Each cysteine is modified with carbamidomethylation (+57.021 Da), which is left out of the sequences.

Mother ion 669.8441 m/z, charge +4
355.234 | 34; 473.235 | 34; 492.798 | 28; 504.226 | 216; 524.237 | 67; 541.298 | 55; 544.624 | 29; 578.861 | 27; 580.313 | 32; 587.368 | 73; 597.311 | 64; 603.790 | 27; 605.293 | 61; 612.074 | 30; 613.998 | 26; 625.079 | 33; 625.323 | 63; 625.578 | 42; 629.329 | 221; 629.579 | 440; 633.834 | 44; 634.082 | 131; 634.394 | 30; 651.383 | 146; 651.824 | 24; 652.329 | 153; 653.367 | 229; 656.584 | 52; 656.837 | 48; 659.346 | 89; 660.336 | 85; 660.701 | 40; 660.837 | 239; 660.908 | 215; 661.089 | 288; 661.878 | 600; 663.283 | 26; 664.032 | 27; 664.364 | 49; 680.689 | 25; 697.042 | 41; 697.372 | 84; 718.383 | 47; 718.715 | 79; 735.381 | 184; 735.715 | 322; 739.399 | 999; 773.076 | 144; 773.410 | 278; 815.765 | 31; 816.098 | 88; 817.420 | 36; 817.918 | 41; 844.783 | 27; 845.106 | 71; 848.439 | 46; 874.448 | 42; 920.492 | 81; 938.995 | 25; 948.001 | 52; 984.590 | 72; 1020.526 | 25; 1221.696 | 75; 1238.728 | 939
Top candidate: GSSQIDLSVRGQIERVADQLTKEM[Oxidation] (75%)
Matched peaks: 473.235 = b5; 524.237 = y4; 597.311 = y15^3; 612.074 = y21^4; 633.834 = y22^4; 659.346 = y17^3; 680.689 = b19^3; 697.042 = y18^3; 697.372 = y18^3+i; 718.383 = b20^3; 718.715 = b20^3+i; 735.381 = y19^3; 735.715 = y19^3+i; 773.076 = y20^3; 773.410 = y20^3+i; 815.765 = y21^3; 816.098 = y21^3+i; 817.420 = y14^2; 817.918 = y14^2+i; 844.783 = y22^3; 1020.526 = b19^2

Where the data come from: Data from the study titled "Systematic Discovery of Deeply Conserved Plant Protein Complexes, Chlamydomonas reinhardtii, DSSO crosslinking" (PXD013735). Taxonomy: Chlamydomonas reinhardtii. The proteins underwent chymotrypsin digestion. Instrument and fragmentation method: Orbitrap Fusion Lumos, CID.